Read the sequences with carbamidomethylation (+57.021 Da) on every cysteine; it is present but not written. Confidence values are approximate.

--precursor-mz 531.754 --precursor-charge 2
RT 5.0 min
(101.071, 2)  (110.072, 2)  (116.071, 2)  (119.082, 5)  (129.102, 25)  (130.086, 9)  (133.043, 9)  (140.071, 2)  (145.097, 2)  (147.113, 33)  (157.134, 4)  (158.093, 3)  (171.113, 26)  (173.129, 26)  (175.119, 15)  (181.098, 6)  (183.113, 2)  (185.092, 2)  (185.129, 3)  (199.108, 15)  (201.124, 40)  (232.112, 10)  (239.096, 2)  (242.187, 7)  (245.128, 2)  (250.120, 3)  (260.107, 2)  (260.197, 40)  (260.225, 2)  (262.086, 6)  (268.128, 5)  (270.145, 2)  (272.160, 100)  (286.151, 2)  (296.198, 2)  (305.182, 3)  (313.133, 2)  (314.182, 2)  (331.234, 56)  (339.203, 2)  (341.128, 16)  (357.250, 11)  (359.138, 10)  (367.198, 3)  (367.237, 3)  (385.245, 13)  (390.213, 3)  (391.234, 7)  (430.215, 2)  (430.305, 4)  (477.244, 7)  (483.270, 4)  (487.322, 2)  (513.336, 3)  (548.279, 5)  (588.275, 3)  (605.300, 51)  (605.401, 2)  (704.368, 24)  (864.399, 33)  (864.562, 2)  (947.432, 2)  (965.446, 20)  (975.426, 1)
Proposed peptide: PTCVGASSQR (0.99)
Modifications: only the fixed ones
Elemental formula: C41H71N15O16S
Calculated mass: 1061.4924 Da
Bonds covered: 8 of 9
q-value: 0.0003
Precursor neutral mass: 1061.493 Da
Annotated peaks:
175.12  y1
390.21  y3
477.24  y4
548.28  y5
605.30  y6
704.37  y7
864.40  y8
965.45  y9
199.11  b2
359.14  b3
158.09  y1-17
286.15  y2-17
588.28  y6-17
947.43  y9-18
181.10  b2-18
341.13  b3-18
171.11  a2
101.07  immonium Q
133.04  immonium C(cam)

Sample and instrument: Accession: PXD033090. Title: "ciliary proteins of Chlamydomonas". The specimen is from Chlamydomonas reinhardtii. Sample details: strain: 21gr (CC-1690, mt+); genotype: wild type; material: cilia. Peptides were generated by digestion with trypsin. Fragment spectra were generated by HCD and measured on Q Exactive HF.